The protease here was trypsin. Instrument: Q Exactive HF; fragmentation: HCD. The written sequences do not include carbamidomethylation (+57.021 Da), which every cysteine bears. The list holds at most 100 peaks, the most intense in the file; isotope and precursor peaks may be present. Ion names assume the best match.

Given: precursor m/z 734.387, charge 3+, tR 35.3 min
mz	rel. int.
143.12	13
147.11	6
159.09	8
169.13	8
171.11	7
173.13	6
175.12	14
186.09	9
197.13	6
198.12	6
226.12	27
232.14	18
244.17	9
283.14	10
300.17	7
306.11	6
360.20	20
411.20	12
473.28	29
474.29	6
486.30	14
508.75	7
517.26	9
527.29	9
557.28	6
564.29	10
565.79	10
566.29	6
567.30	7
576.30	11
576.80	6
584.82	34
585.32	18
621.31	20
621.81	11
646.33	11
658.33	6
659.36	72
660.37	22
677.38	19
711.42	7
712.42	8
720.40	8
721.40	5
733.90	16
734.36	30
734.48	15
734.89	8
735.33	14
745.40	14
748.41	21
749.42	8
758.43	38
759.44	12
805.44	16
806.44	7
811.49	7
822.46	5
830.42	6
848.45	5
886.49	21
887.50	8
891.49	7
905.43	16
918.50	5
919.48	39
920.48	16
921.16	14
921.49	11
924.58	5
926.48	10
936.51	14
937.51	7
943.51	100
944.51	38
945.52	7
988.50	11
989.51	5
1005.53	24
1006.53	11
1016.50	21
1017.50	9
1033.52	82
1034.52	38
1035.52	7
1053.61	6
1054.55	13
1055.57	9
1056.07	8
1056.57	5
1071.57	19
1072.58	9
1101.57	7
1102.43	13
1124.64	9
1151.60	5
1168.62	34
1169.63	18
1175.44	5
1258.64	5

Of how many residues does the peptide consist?
19 residues.

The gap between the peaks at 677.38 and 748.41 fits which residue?
The spacing of 71.03 matches alanine (A), whose residue mass is 71.04.

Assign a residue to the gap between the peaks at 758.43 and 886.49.
The spacing of 128.06 matches glutamine (Q), whose residue mass is 128.06.

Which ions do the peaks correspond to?
175.12 [y1 +R], 232.14 [y2 +G], 360.20 [y3 +Q], 473.28 [y4 +L], 659.36 [y5 +W], 758.43 [y6 +V], 886.49 [y7 +Q], 943.51 [y8 +G], 1071.57 [y9 +Q], 1168.62 [y10 +P], 584.82 [y10^2], 564.29 [b4], 677.38 [b5 +L], 748.41 [b6 +A], 805.44 [b7 +G], 919.48 [b8 +N], 1033.52 [b9 +N], 517.26 [b9^2], 565.79 [b10^2 +P], 1258.64 [b11 +Q], 658.33 [b12^2 +G], 926.48 [y8-NH3], 1054.55 [y9-NH3], 1151.60 [y10-NH3], 576.30 [y10-NH3^2], 1016.50 [b9-NH3], 508.75 [b9-NH3^2], 557.28 [b10-NH3^2], 621.31 [b11-NH3^2], 891.49 [a8], 1005.53 [a9], 186.09 [internal QG], 198.12 [internal PQ-CO], 226.12 [internal PQ], 283.14 [internal PQG], 411.20 [internal PQGQ], 159.09 [imm(W)], 474.29 [y4 isotope], 566.29 [b10^2 isotope], 576.80 [y10-NH3^2 isotope], 585.32 [y10^2 isotope], 621.81 [b11-NH3^2 isotope], 660.37 [y5 isotope], 749.42 [b6 isotope], 759.44 [y6 isotope], 806.44 [b7 isotope], 887.50 [y7 isotope], 920.48 [b8 isotope], 921.49 [b8 2nd isotope], 944.51 [y8 isotope], 945.52 [y8 2nd isotope], 1006.53 [a9 isotope], 1017.50 [b9-NH3 isotope], 1034.52 [b9 isotope], 1035.52 [b9 2nd isotope], 1072.58 [y9 isotope], 1169.63 [y10 isotope]

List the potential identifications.
RPFYLAGNNPQGQVWLQGR (near certain)

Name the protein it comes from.
12S seed storage protein CRA1 (CRA1, P15455), residues 189 to 207; the same sequence is also encoded elsewhere (other genes: 5).